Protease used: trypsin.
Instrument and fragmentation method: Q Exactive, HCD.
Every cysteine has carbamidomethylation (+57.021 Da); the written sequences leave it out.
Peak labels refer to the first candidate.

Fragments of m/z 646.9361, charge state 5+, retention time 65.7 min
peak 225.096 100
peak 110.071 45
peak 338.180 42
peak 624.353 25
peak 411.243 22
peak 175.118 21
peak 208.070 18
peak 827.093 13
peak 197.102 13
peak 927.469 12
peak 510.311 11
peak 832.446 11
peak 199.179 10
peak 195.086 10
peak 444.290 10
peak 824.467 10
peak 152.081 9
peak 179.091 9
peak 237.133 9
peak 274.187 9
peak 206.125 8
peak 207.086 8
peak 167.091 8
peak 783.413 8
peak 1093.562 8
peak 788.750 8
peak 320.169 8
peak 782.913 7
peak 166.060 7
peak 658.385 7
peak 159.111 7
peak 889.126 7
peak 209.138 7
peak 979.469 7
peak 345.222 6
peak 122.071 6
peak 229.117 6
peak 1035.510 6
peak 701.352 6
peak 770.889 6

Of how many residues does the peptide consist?
Its length is 30 residues.

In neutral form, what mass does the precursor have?
3229.644 Da, obtained as 5 × (m/z − 1.00728).

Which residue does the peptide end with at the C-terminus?
R, arginine.

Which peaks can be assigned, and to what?
225.10 b2, 110.07 H immonium, 338.18 b3, 624.35 y5, 411.24 y3, 175.12 y1, 827.09 y23^3, 197.10 a2, 927.47 y26^3, 510.31 y4, 832.45 y15^2, 824.47 y7, 237.13 internal VH, 274.19 y2, 206.13 y3^2, 207.09 b2-H2O, 783.41 y14^2 isotope, 1093.56 y10, 788.75 y22^3, 320.17 b3-H2O, 782.91 y14^2, 889.13 y25^3, 209.14 internal VH-CO, 229.12 internal LD

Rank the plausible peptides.
SHLLDSVDAASLRSDVPAFRPGDTVNVHVR [0.99]